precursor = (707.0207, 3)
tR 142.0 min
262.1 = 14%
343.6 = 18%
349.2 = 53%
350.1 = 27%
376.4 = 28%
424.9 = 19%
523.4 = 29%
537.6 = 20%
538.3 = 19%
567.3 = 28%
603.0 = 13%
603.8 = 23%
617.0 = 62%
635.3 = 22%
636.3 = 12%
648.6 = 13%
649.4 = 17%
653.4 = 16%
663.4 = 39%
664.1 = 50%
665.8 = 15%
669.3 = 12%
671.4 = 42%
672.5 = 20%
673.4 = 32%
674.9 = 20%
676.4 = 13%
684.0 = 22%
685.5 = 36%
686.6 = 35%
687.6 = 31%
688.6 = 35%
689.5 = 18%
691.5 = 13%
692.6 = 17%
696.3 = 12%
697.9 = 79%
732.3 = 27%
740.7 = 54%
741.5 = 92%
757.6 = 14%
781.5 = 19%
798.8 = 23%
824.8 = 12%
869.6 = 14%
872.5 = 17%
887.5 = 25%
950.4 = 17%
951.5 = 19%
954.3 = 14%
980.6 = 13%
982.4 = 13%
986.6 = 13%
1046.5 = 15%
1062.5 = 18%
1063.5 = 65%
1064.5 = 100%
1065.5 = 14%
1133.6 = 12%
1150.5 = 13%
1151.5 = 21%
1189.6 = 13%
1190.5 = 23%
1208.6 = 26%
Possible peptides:
#1 LEDLSESIVNDFAYM(ox)K(tmt) (confidence 99%)
Modifications: oxidation on M15 and a TMT 6/10/11-plex tag on K16
Molecular formula: C91[13C]4H148N19[15N]O32S
Calculated mass: 2118.0394 Da
Explained intensity: 16%
Bond coverage: 7 of 15
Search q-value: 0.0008
Protein match: Transmembrane emp24 domain-containing protein 10 (Tmed10, Q9D1D4)
Protein positions: 154-169
Residues the ladder does not order: L1-S5, E6-S7, N10-F12, A13-Y14
Fragment matches:
m/z 376.4: y1
m/z 523.4: y2
m/z 617.0: y8^2
m/z 673.4: y9^2
m/z 757.6: y4
m/z 781.5: y11^2
m/z 869.6: b8-H2O
m/z 872.5: b15^2
m/z 887.5: b8
m/z 986.6: b9
m/z 1133.6: y7

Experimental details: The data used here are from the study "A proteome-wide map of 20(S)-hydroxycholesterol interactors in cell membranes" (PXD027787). Organism of origin: Mus musculus. A biotinylated, photoreactive chemoproteomics probe mimicking the osteogenic oxysterol 20(S)-hydroxycholesterol was used to map its protein interactors in membranes of living mouse fibroblasts. Probe pulldowns with competition by 20(S)-hydroxycholesterol and related sterols were quantified by TMT multiplexing or label-free analysis. Experimental condition: strain: NIH3T3; material: cell lysate; extract: biotinylated 20(S)-hydroxycholesterol probe pulldown; method: TMT6plex labelling, real-time search. Proteolytic enzyme: trypsin. Note that fragmentation was by CID. Fragment masses are of low resolution, good to about 0.5 m/z.